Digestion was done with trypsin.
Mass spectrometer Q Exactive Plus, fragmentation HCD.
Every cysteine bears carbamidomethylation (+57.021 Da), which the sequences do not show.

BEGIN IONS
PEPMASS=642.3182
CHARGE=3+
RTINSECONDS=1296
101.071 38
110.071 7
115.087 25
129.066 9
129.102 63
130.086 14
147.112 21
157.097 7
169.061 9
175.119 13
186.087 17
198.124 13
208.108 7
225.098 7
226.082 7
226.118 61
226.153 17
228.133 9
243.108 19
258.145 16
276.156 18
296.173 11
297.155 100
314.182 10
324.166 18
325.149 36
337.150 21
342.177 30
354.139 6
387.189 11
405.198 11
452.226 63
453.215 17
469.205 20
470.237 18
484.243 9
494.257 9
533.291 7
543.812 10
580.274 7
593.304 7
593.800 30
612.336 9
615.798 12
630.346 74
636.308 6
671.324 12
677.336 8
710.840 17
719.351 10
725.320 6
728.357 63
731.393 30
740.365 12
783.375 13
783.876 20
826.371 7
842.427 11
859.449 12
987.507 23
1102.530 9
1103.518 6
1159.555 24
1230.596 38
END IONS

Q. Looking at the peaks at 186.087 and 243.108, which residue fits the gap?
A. Observed difference: 57.021. Matching residue: glycine (G). Residue mass: 57.021.

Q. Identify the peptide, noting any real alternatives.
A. QGGVQPQAGDGAQTPKEEK
Assignment confidence: confident

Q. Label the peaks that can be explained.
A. 297.155 is int PQA, 630.346 is y5, 728.357 is y14^2, 452.226 is b5-18, 129.102 is y1-18, 226.118 is int QP, 101.071 is a1, 1230.596 is y12, 325.149 is b4-17, 342.177 is b4, 731.393 is y6, 1159.555 is y11, 987.507 is y9, 147.112 is y1, 469.205 is int PQAGD, 783.876 is y15-17^2, 243.108 is b3, 324.166 is b4-18, 470.237 is b5, 276.156 is y2, 226.153 is int PK, 186.087 is b2, 453.215 is b5-17, 258.145 is y2-18, 130.086 is y1-17, 198.124 is int QP-28, 783.375 is y15-18^2, 671.324 is y13-17^2, 615.798 is y12^2, 859.449 is y7, 842.427 is y7-17, 405.198 is y3, 387.189 is y3-18, 314.182 is a4, 719.351 is y14-18^2, 129.066 is int AG, 494.257 is y9^2, 1102.530 is y10, 612.336 is y5-18, 228.133 is int VQ, 484.243 is int PKEE, 169.061 is b2-17, 677.336 is b7-18, 580.274 is y11^2, 157.097 is int GV, 225.098 is b3-18, 533.291 is y4, 226.082 is b3-17, 636.308 is parent-18^3

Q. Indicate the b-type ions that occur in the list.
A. b2, b3, b4 and b5.